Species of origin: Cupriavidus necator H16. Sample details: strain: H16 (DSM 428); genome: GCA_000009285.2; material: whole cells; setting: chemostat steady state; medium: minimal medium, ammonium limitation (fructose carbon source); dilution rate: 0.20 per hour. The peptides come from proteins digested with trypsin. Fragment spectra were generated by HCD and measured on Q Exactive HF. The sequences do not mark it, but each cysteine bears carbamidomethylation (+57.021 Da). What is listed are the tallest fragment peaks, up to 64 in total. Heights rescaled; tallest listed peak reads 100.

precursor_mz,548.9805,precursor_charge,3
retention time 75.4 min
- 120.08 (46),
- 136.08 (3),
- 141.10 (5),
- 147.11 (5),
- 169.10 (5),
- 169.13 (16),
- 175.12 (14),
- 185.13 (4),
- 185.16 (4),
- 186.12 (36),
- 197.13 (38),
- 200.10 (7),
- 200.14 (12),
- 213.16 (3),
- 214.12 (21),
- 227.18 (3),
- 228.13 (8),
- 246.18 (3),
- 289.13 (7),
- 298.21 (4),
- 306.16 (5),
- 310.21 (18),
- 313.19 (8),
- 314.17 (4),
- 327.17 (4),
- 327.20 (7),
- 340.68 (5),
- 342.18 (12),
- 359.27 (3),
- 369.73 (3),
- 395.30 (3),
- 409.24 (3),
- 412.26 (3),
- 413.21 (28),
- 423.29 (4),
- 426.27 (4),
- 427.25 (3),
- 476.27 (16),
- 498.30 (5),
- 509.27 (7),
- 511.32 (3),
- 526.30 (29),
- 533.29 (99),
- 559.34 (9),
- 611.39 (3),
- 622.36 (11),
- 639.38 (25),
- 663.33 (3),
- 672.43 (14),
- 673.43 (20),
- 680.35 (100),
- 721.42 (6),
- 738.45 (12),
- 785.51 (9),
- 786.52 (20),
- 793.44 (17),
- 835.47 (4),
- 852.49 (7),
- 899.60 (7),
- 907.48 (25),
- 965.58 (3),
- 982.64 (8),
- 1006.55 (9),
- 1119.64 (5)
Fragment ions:
y1 +R	175.12
y2 +M	306.16
y4 +GI	476.27
y5 +G	533.29
y6 +F	680.35
y6²⁺	340.68
y7 +I	793.44
y8 +N	907.48
y9 +V	1006.55
y10 +L	1119.64
b2 +NV	214.12
b3 +Q	342.18
b4 +A	413.21
b5 +I	526.30
b6 +L	639.38
b7 +V	738.45
b8 +N	852.49
b9 +I	965.58
y2-NH3	289.13
y6-NH3	663.33
b5-NH3	509.27
b6-NH3	622.36
b7-NH3	721.42
b8-NH3	835.47
a2	186.12
a5	498.30
a6	611.39
internal AI	185.13
internal LV-CO	185.16
internal QA	200.10
internal VQ-CO	200.14
internal LV	213.16
internal IL	227.18
internal VQ	228.13
internal AIL	298.21
internal QAI	313.19
internal LVN	327.20
internal VQAI	412.26
internal QAIL	426.27
imm. F	120.08
Interpretation: NVQAILVNIFGGIMR
P(correct): 0.99
Molecular formula: C74H125N21O19S | Calculated monoisotopic mass: 1643.9181 Da | Mass error: +0.9 ppm | From protein: Succinate--CoA ligase [ADP-forming] subunit beta (sucC, Q0KE75) | Position in protein: 310-324 | Measured neutral mass: 1643.920 Da | Order taken from the database: N1-V2, G12-I13